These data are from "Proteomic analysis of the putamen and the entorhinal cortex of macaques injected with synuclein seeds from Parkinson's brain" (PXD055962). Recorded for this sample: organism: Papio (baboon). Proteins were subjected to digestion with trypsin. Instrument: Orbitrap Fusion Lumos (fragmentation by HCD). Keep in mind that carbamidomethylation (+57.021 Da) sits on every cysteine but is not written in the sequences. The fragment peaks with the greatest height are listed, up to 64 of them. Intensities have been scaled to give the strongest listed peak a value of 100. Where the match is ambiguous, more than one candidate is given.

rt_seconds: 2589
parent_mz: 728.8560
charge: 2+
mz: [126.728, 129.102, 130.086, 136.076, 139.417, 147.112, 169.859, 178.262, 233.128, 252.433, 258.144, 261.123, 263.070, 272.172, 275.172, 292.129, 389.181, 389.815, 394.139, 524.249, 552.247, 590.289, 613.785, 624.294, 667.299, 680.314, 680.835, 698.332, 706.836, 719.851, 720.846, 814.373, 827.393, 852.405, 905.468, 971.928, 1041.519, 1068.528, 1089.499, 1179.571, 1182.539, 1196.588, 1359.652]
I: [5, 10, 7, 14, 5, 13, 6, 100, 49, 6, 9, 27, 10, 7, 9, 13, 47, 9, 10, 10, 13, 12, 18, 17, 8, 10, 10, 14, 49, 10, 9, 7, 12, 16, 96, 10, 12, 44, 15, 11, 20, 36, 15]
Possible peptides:
1. PYQYPALTPEQK, carrying a sodium ion in place of a proton (+21.982 Da) at an undetermined site [probable, 90%]
Precursor neutral mass: 1455.697 Da
Fragment ions: 147.112 -> y(1)+, 275.172 -> y(2)+, 624.294 -> y(5)+, 905.468 -> y(8)+, 1068.528 -> y(9)+, 1196.588 -> y(10)+, 1359.652 -> y(11)+, 261.123 -> b(2)+, 389.181 -> b(3)+, 552.247 -> b(4)+, 1182.539 -> b(10)+, 129.102 -> y(1)-H2O+, 130.086 -> y(1)-NH3+, 258.144 -> y(2)-NH3+, 1179.571 -> y(10)-NH3+, 590.289 -> y(10)-NH3++, 233.128 -> a(2)+, 524.249 -> a(4)+, 719.851 -> precursor-H2O++, 292.129 -> int YQ, 136.076 -> imm. Y